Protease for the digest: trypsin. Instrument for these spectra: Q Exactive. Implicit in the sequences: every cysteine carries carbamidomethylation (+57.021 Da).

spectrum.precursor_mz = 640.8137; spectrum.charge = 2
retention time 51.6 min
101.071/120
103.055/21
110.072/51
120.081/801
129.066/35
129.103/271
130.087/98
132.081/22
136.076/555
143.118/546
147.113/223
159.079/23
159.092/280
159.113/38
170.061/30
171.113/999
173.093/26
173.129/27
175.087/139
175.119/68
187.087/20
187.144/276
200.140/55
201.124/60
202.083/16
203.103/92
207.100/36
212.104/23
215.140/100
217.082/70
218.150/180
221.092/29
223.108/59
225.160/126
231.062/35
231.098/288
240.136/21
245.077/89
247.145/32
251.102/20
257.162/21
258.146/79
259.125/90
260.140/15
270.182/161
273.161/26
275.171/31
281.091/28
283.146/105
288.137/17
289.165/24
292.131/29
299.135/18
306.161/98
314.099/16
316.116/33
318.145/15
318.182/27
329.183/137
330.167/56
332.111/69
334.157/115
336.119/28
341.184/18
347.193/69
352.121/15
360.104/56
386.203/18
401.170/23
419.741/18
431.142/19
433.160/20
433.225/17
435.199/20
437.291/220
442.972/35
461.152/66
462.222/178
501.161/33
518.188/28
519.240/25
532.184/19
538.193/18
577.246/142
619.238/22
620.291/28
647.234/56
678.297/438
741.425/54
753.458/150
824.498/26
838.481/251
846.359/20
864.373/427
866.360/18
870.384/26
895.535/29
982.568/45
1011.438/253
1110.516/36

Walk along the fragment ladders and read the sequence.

The precursor, m/z 640.8137 with charge state 2+, has neutral mass 1279.613 Da.

y series, read from the C-terminus, beginning at water plus a proton (19.018):
y1 147.113: +128.095 = K
y2 218.150: +71.037 = A
y3 347.193: +129.043 = E
y4 462.222: +115.029 = D
y5 577.246: +115.024 = D
y6 678.297: +101.051 = T
y7 864.373: +186.076 = W
y8 1011.438: +147.065 = F
y9 1110.516: +99.078 = V
Taking the last y ion from MH+ leaves 170.10 = a mass that would fit A + V, or G + L/I

The b ladder begins at 1.007 (a proton) and is read from the N-terminus:
b2 171.113: +170.106 = a mass that would fit A + V, or G + L/I
b3 270.182: +99.069 = V

The steps fix {170.106}VFWTDDEAK, where a mass stands for residues that they leave open.

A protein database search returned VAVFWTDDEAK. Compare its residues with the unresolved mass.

VA accounts for the 170.106 gap (calc. 170.106).
The whole peptide comes to 1279.608 Da, against 1279.613 measured.

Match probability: 99%
Fragment annotation: y1 (147.113) | y2 (218.150) | y3 (347.193) | y4 (462.222) | y5 (577.246) | y6 (678.297) | y7 (864.373) | y8 (1011.438) | y9 (1110.516) | b2 (171.113) | b3 (270.182) | y1-H2O (129.103) | y1-NH3 (130.087) | y2-H2O (200.140) | y2-NH3 (201.124) | y3-H2O (329.183) | y3-NH3 (330.167) | y7-H2O (846.359) | a2 (143.118) | internal-TD (217.082) | internal-DD (231.062) | internal-DE (245.077) | internal-VF (247.145) | internal-WT-CO (260.140) | internal-WT (288.137) | internal-FW-CO (306.161) | internal-TDD-H2O (314.099) | internal-DEA (316.116) | internal-AVF (318.182) | internal-TDD (332.111) | internal-FW (334.157) | internal-DDE (360.104) | internal-DDEA (431.142) | internal-VFW (433.225) | internal-TDDE (461.152) | internal-WTDD (518.188) | immonium F (120.081) | immonium W (159.092)